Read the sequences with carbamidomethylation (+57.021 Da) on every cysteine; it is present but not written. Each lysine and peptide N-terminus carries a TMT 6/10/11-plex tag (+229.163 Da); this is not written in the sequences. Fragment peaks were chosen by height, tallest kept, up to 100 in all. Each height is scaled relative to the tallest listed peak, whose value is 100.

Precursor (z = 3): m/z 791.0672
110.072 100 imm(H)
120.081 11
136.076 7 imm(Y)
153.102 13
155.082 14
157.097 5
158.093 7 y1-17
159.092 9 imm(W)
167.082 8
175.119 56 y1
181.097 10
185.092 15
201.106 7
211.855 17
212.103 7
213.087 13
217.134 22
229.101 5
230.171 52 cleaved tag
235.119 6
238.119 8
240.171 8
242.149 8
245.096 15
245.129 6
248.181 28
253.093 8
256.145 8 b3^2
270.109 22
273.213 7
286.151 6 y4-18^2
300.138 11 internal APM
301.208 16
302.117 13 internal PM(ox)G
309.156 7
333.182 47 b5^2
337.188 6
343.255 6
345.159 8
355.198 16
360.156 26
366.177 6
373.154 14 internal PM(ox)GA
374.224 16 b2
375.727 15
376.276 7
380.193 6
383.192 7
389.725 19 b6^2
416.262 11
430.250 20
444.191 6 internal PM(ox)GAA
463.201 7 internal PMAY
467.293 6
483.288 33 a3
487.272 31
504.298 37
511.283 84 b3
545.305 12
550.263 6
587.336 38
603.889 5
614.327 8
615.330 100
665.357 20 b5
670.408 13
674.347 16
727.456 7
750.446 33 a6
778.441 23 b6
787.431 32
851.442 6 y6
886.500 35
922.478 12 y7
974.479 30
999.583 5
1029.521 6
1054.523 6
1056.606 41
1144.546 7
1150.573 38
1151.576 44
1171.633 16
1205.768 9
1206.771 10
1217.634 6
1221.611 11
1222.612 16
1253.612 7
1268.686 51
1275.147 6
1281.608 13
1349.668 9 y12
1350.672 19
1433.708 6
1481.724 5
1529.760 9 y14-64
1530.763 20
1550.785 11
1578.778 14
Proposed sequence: SGHPGLPM(ox)GAAPMAYVLWDR
Confidence: 99%
PTMs: oxidation on M8
Monoisotopic mass: 2370.1816 Da
Share of listed intensity explained: 34%
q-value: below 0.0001
Taxon: Synechococcus elongatus
Neutral mass: 2370.180 Da
Stretches of unproven order: S1-G2, P4-G5, P7-M8, G9-M13, Y15-D19

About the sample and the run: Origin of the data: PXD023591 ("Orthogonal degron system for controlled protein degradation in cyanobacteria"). Organism: Synechococcus elongatus PCC 7942 = FACHB-805. The sample: strain: PCC 7942; method: TMT labelling, nanoLC-MS/MS Q Exactive HF-X, HCD DDA; mixed conditions: uninduced, 2 h induced, 4 h induced degron system (3 replicates each). Digested with trypsin.